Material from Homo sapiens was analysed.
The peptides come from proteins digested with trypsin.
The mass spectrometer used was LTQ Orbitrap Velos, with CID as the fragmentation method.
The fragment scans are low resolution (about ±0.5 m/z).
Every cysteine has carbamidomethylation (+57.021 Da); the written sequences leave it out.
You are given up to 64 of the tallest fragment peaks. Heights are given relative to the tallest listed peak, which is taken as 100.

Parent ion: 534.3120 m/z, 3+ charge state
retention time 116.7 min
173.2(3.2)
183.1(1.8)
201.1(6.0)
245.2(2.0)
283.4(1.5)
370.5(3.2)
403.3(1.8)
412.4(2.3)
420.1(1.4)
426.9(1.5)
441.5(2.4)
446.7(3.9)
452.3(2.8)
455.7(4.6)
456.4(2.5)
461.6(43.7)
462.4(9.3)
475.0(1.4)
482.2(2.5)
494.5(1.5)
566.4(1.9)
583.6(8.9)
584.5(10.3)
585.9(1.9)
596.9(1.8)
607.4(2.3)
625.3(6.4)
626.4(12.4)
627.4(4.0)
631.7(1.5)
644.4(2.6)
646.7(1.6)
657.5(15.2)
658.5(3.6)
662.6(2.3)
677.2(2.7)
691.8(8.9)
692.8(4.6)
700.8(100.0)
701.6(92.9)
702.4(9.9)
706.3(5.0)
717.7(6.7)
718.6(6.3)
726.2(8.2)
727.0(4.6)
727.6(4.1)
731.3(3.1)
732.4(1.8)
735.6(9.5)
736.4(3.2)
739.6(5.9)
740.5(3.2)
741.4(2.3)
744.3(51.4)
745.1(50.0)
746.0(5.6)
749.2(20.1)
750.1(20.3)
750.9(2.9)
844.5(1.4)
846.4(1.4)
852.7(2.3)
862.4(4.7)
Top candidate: LSSFWQLIVDEK[+4.0251]K[+4.0251] [very high, 99%]
Mods: a SILAC label on K12 and a SILAC label on K13; Molecular formula: C75H109[2H]8N17O21; Calculated monoisotopic mass: 1599.9112 Da; Precursor mass error: +1.8 ppm; Matched intensity: 44%; Protein match: Stalled ribosome sensor GCN1 (GCN1, Q92616); Protein positions: 510-522; Measured neutral mass: 1599.914 Da; Residues the ladder does not order: W5-Q6, V9-D10, E11-K12
Ions assigned: a2 at 173.2, b2 at 201.1, y6²⁺ at 370.5, y3 at 412.4, y9²⁺ at 583.6, y5 at 626.4, y5 M+1 at 627.4, y10²⁺ at 657.5, y11-H2O²⁺ at 691.8, y11²⁺ at 700.8, b12²⁺ at 726.2, b6-H2O at 731.3, b6-H2O M+1 at 732.4, y12-H2O²⁺ at 735.6, y6 at 739.6, y6 M+1 at 740.5, y12²⁺ at 744.3, b6 at 749.2, y7 at 852.7, b7 at 862.4